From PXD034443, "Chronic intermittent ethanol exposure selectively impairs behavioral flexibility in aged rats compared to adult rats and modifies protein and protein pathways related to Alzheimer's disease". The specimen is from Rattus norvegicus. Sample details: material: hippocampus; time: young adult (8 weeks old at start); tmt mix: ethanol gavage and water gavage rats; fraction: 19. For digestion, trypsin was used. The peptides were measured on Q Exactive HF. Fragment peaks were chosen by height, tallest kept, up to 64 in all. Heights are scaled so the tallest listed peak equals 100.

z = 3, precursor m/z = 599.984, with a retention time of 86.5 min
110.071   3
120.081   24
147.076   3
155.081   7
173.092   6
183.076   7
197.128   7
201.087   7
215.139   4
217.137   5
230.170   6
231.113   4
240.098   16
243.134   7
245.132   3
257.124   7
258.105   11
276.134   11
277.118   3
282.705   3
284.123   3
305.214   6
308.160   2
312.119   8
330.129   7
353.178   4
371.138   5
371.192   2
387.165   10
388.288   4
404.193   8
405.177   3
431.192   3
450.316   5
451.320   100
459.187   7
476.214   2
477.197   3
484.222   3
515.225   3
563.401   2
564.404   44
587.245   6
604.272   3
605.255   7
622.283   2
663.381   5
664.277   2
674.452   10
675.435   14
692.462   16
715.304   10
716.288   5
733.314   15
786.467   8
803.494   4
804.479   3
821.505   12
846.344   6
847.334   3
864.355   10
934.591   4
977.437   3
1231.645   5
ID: EAEFQQMLEQLK[TMTpro]
Match probability: 99%
Modified residues: a TMTpro tag on K12
Chemical formula: C73[13C]7H129N17[15N]2O25S
Monoisotopic mass: 1796.9303 Da
Order taken from the database: E1-A2
Peak identities:
110.071   3 (none)
120.081   24 (imm(F))
147.076   3 (none)
155.081   7 (none)
173.092   6 (a2)
183.076   7 (b2-18)
197.128   7 (none)
201.087   7 (b2)
215.139   4 (int(LE-28))
217.137   5 (int(ML-28))
230.170   6 (none)
231.113   4 (none)
240.098   16 (none)
243.134   7 (int(LE))
245.132   3 (int(ML))
257.124   7 (int(QQ))
258.105   11 (none)
276.134   11 (int(FQ))
277.118   3 (int(EF))
282.705   3 (y2^2)
284.123   3 (none)
305.214   6 (whole tag)
308.160   2 (none)
312.119   8 (b3-18)
330.129   7 (b3)
353.178   4 (none)
371.138   5 (none)
371.192   2 (int(LEQ))
387.165   10 (int(EFQ-18))
388.288   4 (none)
404.193   8 (int(FQQ))
405.177   3 (int(EFQ))
431.192   3 (none)
450.316   5 (none)
451.320   100 (y1)
459.187   7 (b4-18)
476.214   2 (int(AEFQ))
477.197   3 (b4)
484.222   3 (none)
515.225   3 (none)
563.401   2 (none)
564.404   44 (y2)
587.245   6 (b5-18)
604.272   3 (none)
605.255   7 (b5)
622.283   2 (none)
663.381   5 (none)
664.277   2 (none)
674.452   10 (y3-18)
675.435   14 (y3-17)
692.462   16 (y3)
715.304   10 (b6-18)
716.288   5 (b6-17)
733.314   15 (b6)
786.467   8 (none)
803.494   4 (y4-18)
804.479   3 (y4-17)
821.505   12 (y4)
846.344   6 (b7-18)
847.334   3 (b7-17)
864.355   10 (b7)
934.591   4 (y5)
977.437   3 (b8)
1231.645   5 (none)